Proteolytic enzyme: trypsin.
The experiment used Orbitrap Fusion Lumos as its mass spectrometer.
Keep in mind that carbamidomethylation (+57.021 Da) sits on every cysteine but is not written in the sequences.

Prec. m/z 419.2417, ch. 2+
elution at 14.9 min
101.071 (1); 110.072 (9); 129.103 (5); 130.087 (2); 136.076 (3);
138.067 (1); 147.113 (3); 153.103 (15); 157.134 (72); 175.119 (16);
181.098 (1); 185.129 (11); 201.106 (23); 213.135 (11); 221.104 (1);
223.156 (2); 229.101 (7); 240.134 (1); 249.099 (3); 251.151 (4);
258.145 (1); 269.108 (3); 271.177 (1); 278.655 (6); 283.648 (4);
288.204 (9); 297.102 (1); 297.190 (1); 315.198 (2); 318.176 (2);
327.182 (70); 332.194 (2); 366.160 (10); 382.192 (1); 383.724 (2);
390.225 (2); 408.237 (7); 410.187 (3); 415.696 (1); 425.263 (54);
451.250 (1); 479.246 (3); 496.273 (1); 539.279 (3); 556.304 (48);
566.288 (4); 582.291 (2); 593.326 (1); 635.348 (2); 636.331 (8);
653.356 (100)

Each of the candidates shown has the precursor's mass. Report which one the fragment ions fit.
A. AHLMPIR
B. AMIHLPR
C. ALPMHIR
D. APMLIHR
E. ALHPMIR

Answer C: ALPMHIR. In terms of matched b and y ions, the counts are 4 for A, 2 for B, 9 for C, 3 for D and 6 for E.

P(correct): 99%
Fragment assignments: imm. H = 110.072, a2 = 157.134, y1 = 175.119, b2 = 185.129, int. PM-CO = 201.106, int. HI-CO = 223.156, int. PM = 229.101, int. HI = 251.151, int. MH = 269.108, y2-NH3 = 271.177, y4²⁺ = 278.655, y2 = 288.204, y5²⁺ = 327.182, int. PMH = 366.160, int. MHI = 382.192, y6²⁺ = 383.724, y3-NH3 = 408.237, y3 = 425.263, int. LPMH = 479.246, y4-NH3 = 539.279, y4 = 556.304, y5-NH3 = 636.331, y5 = 653.356